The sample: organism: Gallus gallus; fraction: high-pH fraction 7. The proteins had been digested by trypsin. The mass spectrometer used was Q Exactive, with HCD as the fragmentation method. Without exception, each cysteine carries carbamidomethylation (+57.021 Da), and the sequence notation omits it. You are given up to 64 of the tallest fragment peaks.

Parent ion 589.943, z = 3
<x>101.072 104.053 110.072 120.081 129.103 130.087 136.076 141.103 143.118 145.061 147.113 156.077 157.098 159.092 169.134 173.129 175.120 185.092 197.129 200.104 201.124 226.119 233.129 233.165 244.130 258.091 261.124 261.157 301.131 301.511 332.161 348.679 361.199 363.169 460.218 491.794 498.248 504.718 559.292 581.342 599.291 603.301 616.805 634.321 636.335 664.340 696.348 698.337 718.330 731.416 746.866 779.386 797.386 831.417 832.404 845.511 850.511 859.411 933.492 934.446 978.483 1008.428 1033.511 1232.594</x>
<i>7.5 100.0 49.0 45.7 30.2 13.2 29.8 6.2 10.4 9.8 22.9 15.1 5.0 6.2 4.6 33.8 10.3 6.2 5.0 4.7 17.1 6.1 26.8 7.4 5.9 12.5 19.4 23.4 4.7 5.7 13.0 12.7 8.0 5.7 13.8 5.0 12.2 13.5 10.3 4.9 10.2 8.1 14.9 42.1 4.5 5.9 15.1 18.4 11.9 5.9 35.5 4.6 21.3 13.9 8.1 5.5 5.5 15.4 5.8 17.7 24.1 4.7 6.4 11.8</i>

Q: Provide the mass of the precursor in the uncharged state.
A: 1766.807 Da, found by subtracting 1.00728 from the m/z and multiplying the difference by 3.

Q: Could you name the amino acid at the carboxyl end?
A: K, lysine.

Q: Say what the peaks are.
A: y1 147.11, y2 261.16, y5 634.32, y6 797.39, y7 934.45, y8 1033.51, y10 1232.59, y10(2+) 616.81, y11(2+) 698.34, y12(2+) 746.87, y12(3+) 498.25, b2 145.06, y1-H2O 129.10, y1-NH3 130.09, y2-NH3 244.13, y6-H2O 779.39, b3-H2O 258.09, int. AQ 200.10, int. PY-CO 233.13, int. PY 261.12, int. HY 301.13, int. PYA 332.16, int. YAQ 363.17, int. PYAQ 460.22, int. PYAQV 559.29, int. PYAQVH 696.35, Q immonium 101.07, M immonium 104.05, H immonium 110.07, F immonium 120.08, Y immonium 136.08

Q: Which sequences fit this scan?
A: GSMPYAQVHYPFENK (prob. 0.99)